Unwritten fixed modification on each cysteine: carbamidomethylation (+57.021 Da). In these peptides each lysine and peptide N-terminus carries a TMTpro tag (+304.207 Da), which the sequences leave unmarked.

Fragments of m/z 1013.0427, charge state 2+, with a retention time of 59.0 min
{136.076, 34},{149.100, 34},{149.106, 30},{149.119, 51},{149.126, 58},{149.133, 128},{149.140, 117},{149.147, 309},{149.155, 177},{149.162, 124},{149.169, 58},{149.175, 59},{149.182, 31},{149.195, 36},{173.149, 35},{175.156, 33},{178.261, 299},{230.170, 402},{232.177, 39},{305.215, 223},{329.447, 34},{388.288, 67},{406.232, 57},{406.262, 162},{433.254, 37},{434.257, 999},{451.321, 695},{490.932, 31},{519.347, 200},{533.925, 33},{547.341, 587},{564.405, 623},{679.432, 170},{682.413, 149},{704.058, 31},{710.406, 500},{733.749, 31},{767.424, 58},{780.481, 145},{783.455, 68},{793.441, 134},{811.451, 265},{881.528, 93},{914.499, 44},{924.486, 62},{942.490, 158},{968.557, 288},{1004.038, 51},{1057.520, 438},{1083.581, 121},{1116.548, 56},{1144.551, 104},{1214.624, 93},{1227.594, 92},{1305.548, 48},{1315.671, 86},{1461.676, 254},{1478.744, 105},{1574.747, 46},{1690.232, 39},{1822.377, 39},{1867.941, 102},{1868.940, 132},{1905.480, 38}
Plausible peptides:
  EIYTMDSTTDIK, high
Modified residues: only the fixed ones
Formula: C76[13C]14H147N15[15N]4O30S
Calculated monoisotopic mass: 2024.0633 Da
Precursor mass error: +3.7 ppm
Bond coverage: 11 of 11
Taxon: Mus musculus
Precursor neutral mass: 2024.071 Da
Residues the ladder does not order: none
Ions assigned: 136.076 (immonium Y); 305.215 (cleaved tag); 406.262 (a1); 434.257 (b1); 451.321 (y1); 519.347 (a2); 547.341 (b2); 564.405 (y2); 679.432 (y3); 682.413 (a3); 710.406 (b3); 780.481 (y4); 783.455 (a4); 793.441 (b4-H2O); 811.451 (b4); 881.528 (y5); 914.499 (a5); 924.486 (b5-H2O); 942.490 (b5); 968.557 (y6); 1004.038 (p-H2O++); 1057.520 (b6); 1083.581 (y7); 1144.551 (b7); 1214.624 (y8); 1227.594 (b8-H2O); 1315.671 (y9); 1461.676 (b10); 1478.744 (y10); 1574.747 (b11)

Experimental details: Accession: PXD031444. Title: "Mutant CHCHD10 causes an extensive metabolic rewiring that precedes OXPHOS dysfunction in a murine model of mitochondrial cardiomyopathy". Species of origin: Mus musculus. The digesting enzyme was trypsin. How were the spectra acquired? On Orbitrap Fusion Lumos, using HCD.